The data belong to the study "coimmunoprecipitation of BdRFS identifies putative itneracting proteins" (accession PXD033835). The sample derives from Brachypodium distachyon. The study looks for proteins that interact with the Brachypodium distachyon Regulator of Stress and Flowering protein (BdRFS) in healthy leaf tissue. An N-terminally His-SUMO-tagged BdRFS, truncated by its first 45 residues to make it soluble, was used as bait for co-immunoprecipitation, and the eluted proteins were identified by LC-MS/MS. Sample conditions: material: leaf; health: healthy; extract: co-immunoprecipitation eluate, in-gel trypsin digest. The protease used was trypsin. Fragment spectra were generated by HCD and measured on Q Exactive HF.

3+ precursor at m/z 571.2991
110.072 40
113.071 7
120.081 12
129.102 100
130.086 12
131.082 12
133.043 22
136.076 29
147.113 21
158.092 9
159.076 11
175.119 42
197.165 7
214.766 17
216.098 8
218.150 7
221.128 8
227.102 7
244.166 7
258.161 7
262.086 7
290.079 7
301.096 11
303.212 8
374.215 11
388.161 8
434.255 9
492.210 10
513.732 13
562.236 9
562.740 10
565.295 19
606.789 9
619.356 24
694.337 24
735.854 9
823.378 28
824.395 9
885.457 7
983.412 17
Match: KITYFQDRPDVMAK
Conf.: 0.60
Precursor neutral mass: 1710.875 Da
Assigned peaks: 120.081 [imm(F)]; 129.102 [y1-H2O]; 130.086 [y1-NH3]; 136.076 [imm(Y)]; 147.113 [y1]; 218.150 [y2]; 565.295 [p-H2O^3]; 735.854 [y12^2]